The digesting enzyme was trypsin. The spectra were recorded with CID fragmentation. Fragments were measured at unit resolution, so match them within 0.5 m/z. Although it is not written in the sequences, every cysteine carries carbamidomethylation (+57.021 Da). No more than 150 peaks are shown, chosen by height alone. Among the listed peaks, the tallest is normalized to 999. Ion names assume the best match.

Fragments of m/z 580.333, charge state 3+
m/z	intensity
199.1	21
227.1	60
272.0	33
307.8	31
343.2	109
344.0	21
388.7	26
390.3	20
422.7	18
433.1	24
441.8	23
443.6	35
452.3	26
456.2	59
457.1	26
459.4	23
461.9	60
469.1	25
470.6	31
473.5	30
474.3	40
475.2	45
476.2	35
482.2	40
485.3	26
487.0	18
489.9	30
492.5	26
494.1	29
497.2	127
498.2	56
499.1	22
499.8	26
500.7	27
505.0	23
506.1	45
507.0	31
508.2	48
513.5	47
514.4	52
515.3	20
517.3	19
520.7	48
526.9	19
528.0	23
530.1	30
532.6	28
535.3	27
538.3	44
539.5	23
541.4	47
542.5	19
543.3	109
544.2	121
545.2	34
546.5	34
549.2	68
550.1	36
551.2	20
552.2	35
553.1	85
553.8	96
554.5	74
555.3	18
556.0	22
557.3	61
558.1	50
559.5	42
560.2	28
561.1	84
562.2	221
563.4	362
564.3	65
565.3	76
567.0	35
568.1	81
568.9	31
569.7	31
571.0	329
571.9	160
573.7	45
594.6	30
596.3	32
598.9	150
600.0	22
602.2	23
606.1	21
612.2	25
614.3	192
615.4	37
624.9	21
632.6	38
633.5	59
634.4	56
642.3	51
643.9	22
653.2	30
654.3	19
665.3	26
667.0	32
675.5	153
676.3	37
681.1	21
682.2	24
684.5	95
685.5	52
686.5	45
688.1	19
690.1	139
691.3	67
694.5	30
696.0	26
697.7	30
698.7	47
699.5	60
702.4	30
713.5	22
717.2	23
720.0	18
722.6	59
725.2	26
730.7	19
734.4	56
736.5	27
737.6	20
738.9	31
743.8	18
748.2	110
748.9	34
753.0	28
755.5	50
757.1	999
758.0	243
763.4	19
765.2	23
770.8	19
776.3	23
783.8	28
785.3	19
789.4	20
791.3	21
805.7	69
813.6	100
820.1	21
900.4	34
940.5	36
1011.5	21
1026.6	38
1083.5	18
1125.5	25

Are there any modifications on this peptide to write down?
No.

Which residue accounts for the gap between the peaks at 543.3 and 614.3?
A difference of 71.0 is observed; it matches alanine (A), residue mass 71.0.

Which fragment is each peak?
y3 +APR	343.2
y4 +I	456.2
y5 +S	543.3
y6 +A	614.3
y7 +V	713.5
y13++	675.5
y14++ +Y	757.1
y15++ +L	813.6
b2 +IL	227.1
b3 +Y	390.3
b7	776.3
b10 +HLV	1125.5
b10++	563.4
b11++ +A	598.9
b13-H2O++	690.1
y6 isotope	615.4

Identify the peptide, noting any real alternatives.
1) ILYSGLEHLVASIAPR [0.99]

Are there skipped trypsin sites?
Count: 0.

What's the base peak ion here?
Ion: y14++. m/z: 757.1. Corresponds to the last 14 residues (YSGLEHLVASIAPR), charge 2+.